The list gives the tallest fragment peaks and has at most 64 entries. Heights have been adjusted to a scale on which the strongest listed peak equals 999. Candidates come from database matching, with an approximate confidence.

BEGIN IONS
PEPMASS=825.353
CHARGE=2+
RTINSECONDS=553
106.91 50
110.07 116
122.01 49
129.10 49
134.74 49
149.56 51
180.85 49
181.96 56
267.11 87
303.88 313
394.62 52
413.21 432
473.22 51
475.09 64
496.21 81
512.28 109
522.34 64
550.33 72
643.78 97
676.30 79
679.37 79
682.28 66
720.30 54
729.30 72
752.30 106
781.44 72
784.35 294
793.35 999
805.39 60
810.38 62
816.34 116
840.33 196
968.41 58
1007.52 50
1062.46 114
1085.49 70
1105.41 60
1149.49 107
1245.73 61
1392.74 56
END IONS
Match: YAEHSHDKWSM[+15.9949]DK [0.99]
Mods: oxidation on M11; Monoisotopic mass: 1648.6940 Da; Matched intensity: 49%; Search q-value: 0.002; From protein: Ryanodine receptor 2 (RYR2, Q92736); Species: Homo sapiens; Order not fixed by the main ion series: Y1-E3, H6-D7, S10-D12
Ions assigned: y6-NH3 at 793.35, b7 at 840.33, imm(H) at 110.07, precursor-H2O^2 at 816.34, y8 at 1062.46, y9 at 1149.49, b12^2 at 752.30, y10^2 at 643.78, internal EH at 267.11, y4 at 496.21, y9-CH4SO at 1085.49, y5 at 682.28, y6 at 810.38, b8 at 968.41, y1-H2O at 129.10

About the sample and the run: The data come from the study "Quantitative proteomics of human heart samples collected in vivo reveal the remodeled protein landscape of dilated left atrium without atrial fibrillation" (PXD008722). Taxonomy: Homo sapiens. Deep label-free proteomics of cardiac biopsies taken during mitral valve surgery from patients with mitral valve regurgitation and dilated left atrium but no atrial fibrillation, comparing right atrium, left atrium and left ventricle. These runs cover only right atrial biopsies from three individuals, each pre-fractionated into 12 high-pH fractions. Sample conditions: material: right atrium biopsy; clinical group: mitral valve regurgitation; fraction: 4. For digestion, trypsin was used. Acquired on Q Exactive with HCD.